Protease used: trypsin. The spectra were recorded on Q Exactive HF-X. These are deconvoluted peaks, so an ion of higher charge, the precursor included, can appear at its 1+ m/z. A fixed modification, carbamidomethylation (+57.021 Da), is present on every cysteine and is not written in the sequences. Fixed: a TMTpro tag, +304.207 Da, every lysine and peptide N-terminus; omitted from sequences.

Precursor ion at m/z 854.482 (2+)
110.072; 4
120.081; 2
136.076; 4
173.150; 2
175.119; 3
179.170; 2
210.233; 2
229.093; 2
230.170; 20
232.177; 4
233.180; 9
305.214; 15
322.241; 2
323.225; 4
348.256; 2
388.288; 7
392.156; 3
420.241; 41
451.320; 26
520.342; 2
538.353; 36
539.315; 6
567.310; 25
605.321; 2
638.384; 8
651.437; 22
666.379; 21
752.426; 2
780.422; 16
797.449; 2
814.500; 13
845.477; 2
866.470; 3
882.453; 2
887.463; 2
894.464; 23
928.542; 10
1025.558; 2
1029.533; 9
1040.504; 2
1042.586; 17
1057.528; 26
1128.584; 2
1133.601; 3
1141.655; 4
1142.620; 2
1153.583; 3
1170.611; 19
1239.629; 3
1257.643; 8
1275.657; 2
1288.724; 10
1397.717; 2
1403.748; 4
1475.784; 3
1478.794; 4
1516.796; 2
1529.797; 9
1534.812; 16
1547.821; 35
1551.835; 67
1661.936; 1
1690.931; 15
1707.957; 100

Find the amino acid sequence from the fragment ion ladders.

A neutral mass of 1706.949 Da follows from the precursor at m/z 854.482 with charge 2+.

The y-ion series, read from the C-terminus, with a start of 19.018 (water plus a proton):
y1 451.320: +432.302 = K(+304.21)
y2 538.353: +87.033 = S
y3 651.437: +113.084 = L/I
y4 814.500: +163.063 = Y
y5 928.542: +114.042 = N
y6 1042.586: +114.044 = N
y7 1141.655: +99.069 = V
y8 1288.724: +147.069 = F
Interval from the last y ion to the full peptide (MH+): 419.23 = D with the terminal +304.21

The b-ion series, read from the N-terminus, with a start of 1.007 (one proton):
b1 420.241: +419.234 = D with the terminal +304.21
b2 567.310: +147.069 = F
b3 666.379: +99.069 = V
b4 780.422: +114.043 = N
b5 894.464: +114.042 = N
b6 1057.528: +163.064 = Y
b7 1170.611: +113.083 = L/I
b8 1257.643: +87.032 = S
Remainder from the last b ion to MH+ minus water: 432.30 = K(+304.21)

The assignment is DFVNNYLSK, and calculation gives its mass as 1706.949 Da. The steps do not tell L from I, so the letters chosen there are not shown by the ladders.

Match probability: 0.99
Explained peaks: 1707.96 (parent), 420.24 (b1), 538.35 (y2), 1057.53 (b6), 451.32 (y1), 567.31 (b2), 894.46 (b5), 651.44 (y3), 666.38 (b3), 1170.61 (b7), 1042.59 (y6), 780.42 (b4), 305.21 (intact tag), 814.50 (y4), 928.54 (y5), 1288.72 (y8), 1029.53 (a6), 638.38 (a3), 1257.64 (b8), 539.32 (a2), 136.08 (imm. Y), 1141.66 (y7), 866.47 (a5), 1239.63 (b8-H2O), 1153.58 (b7-NH3), 392.16 (int. NNY), 752.43 (a4), 1025.56 (y6-NH3), 845.48 (parent-H2O++), 229.09 (int. NN), 1142.62 (a7), 1040.50 (b6-NH3), 120.08 (imm. F), 520.34 (y2-H2O)